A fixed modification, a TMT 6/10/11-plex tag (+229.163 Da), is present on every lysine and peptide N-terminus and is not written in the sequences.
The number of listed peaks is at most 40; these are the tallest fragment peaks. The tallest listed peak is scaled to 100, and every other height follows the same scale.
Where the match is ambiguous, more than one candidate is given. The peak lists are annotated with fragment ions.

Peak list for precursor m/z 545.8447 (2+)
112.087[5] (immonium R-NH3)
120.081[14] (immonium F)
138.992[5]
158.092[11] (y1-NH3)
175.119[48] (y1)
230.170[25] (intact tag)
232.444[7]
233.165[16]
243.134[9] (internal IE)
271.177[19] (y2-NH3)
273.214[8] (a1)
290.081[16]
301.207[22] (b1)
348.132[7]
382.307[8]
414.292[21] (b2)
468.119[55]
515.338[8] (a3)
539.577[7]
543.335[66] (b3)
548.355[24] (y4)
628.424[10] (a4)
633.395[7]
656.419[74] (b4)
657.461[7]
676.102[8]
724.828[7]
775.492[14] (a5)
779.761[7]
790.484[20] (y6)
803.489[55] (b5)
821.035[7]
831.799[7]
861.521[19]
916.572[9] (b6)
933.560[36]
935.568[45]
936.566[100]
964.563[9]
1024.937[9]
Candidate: AIELFIR
Est. probability: 95%
Alternative assignments: n/a
Mods: only the fixed ones; Formula: C49[13C]4H88N11[15N]O12; Calculated mass: 1089.6749 Da; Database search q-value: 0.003

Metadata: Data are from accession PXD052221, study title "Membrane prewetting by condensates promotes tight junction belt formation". Organism: Canis lupus familiaris. Sample details: strain: MDCK-II. Digestion was done with trypsin. Tandem mass spectra were obtained on Orbitrap Fusion Lumos.